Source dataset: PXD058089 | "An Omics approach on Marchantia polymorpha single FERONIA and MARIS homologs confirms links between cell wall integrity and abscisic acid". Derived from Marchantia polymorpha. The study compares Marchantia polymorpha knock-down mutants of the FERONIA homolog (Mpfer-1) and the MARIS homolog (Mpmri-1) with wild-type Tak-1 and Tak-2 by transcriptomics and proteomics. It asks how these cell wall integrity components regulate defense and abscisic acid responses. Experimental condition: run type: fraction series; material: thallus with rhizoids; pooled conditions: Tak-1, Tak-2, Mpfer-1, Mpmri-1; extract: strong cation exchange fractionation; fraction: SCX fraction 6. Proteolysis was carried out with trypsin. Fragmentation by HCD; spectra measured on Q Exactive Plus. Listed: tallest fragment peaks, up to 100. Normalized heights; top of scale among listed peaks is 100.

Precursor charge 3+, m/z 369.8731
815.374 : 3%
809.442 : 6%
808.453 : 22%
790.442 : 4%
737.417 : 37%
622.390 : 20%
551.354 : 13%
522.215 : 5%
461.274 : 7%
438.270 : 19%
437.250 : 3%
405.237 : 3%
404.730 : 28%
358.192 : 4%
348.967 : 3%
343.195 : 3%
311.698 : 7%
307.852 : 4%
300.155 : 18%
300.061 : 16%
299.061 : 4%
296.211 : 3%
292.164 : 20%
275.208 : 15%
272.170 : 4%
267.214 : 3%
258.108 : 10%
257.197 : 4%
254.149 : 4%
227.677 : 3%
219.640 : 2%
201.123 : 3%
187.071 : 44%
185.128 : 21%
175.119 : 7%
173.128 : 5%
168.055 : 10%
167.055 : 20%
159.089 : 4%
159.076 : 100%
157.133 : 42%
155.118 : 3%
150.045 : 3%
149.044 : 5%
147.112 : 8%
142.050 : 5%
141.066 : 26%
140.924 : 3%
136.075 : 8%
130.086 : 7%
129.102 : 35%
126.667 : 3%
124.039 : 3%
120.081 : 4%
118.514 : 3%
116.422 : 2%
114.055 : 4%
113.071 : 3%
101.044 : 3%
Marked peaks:
147.11: y1
275.21: y2
438.27: y3
219.64: y3^2
551.35: y4
622.39: y5
311.70: y5^2
737.42: y6
808.45: y7
404.73: y7^2
461.27: y8^2
307.85: y8^3
187.07: b2
300.16: b3
129.10: y1-H2O
130.09: y1-NH3
257.20: y2-H2O
790.44: y7-H2O
159.08: a2
157.13: int. AL-CO
185.13: int. AL
258.11: int. ADA
292.16: int. YK
136.08: immonium Y
Putative peptide: DALADALYKK (99%)
Precursor mass error: +0.3 ppm; Protein: tripeptidyl-peptidase II (AXG93_2415s1050, A0A176VXA7); Position in protein: 1203-1212; Precursor neutral mass: 1106.597 Da; Stretches of unproven order: D1-A2